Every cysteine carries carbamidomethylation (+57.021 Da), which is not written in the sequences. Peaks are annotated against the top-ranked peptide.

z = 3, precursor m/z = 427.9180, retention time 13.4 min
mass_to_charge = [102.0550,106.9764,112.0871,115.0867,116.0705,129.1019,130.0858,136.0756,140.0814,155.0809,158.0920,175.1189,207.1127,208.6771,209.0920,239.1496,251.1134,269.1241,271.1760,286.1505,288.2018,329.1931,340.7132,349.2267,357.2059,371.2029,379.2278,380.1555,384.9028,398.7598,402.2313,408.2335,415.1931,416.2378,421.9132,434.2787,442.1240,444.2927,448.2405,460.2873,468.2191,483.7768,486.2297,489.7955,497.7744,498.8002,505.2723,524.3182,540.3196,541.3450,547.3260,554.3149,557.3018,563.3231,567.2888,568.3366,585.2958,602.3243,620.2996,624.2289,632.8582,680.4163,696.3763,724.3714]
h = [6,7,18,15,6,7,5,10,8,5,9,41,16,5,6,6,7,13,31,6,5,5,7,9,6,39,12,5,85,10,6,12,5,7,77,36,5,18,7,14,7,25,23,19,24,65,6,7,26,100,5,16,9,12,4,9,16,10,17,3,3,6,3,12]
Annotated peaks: y1 +R (175.1189); y2 +L (288.2018); y4 +GV (444.2927); y5 +P (541.3450); y5^2 (271.1760); y6^2 +R (349.2267); y7^2 +V (398.7598); y8^2 +A (434.2787); y9^2 +E (498.8002); y10^3 +R (384.9028); b2 +ER (286.1505); b3 +E (415.1931); b4 +A (486.2297); b5 +V (585.2958); b6^2 +R (371.2029); b8^2 +PG (448.2405); b9^2 +V (497.7744); b10^2 +L (554.3149); y1-NH3 (158.0920); y5-NH3 (524.3182); y6-NH3 (680.4163); y6-NH3^2 (340.7132); y9-H2O^2 (489.7955); y10-NH3^2 (568.3366); b2-NH3 (269.1241); b4-H2O (468.2191); b5-H2O (567.2888); b6-NH3 (724.3714); a1 (102.0550); a5 (557.3018); prec-H2O^3 (421.9132); internal-PG (155.0809); immonium R-NH3 (112.0871)
Proposed peptides:
1) EREAVRPGVLR, 0.99
Modified residues: none; Calculated mass: 1280.7313 Da; Mass error: +0.7 ppm; Matched intensity: 73%; Bonds covered: 10 of 10; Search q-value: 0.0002; Taxon: Homo sapiens; Neutral mass: 1280.732 Da; Order taken from the database: none

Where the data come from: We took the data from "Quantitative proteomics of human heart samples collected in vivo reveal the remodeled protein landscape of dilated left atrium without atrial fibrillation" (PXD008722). The sample under study is from Homo sapiens. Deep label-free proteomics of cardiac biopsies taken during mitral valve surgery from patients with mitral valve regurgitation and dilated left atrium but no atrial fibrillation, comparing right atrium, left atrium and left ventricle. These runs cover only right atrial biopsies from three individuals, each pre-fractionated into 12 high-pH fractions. Recorded for this sample: material: right atrium biopsy; clinical group: mitral valve regurgitation; fraction: 1. Proteolysis: trypsin. Precursors were fragmented using HCD; instrument: Q Exactive.